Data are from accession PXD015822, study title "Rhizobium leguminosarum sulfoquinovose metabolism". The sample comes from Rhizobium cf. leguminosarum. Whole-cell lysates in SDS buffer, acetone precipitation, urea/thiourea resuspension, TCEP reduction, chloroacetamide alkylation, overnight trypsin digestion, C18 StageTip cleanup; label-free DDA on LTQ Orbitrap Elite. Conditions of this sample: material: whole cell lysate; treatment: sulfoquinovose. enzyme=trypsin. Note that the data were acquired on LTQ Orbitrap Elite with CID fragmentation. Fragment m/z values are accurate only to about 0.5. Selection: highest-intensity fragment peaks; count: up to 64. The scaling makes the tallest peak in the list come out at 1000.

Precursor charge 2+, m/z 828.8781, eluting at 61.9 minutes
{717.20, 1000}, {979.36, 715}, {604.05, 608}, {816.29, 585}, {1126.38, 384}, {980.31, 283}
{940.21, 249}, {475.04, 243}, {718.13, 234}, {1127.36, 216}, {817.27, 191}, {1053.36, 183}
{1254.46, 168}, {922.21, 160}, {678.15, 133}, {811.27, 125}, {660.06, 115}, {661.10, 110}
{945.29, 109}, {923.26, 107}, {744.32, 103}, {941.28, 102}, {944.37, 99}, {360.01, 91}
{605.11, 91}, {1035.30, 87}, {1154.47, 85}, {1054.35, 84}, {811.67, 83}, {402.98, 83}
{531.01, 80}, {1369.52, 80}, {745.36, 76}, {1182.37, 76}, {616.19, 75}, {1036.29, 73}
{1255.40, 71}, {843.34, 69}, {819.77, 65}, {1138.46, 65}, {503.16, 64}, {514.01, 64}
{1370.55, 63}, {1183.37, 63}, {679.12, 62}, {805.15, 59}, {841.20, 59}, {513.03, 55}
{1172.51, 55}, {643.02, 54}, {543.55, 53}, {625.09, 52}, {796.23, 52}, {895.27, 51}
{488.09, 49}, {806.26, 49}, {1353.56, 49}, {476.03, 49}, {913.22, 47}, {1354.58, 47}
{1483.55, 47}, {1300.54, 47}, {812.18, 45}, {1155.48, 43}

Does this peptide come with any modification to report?
No, none to report.

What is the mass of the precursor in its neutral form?
It is 1655.742 Da, since (m/z − 1.00728) × 2 gives that value.

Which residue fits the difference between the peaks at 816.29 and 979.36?
Observed 163.07, residue mass 163.06, matched to tyrosine (Y).

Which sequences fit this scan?
* TGEDQFYVLEDNAR 0.99

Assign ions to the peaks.
717.20: y6; 979.36: y8; 604.05: y5; 816.29: y7; 1126.38: y9; 980.31: y8 isotope; 940.21: b8; 475.04: y4; 718.13: y6 isotope; 1127.36: y9 isotope; 817.27: y7 isotope; 1053.36: b9; 1254.46: y10; 922.21: b8-H2O; 678.15: b6; 660.06: b6-H2O; 941.28: b8 isotope; 360.01: y3; 605.11: y5 isotope; 1035.30: b9-H2O; 1054.35: b9 isotope; 402.98: b4; 531.01: b5; 1369.52: y11; 1182.37: b10; 1255.40: y10 isotope; 819.77: parent-H2O(2+); 503.16: a5; 514.01: b5-NH3; 1370.55: y11 isotope; 1183.37: b10 isotope; 679.12: b6 isotope; 841.20: b7; 513.03: b5-H2O; 476.03: y4 isotope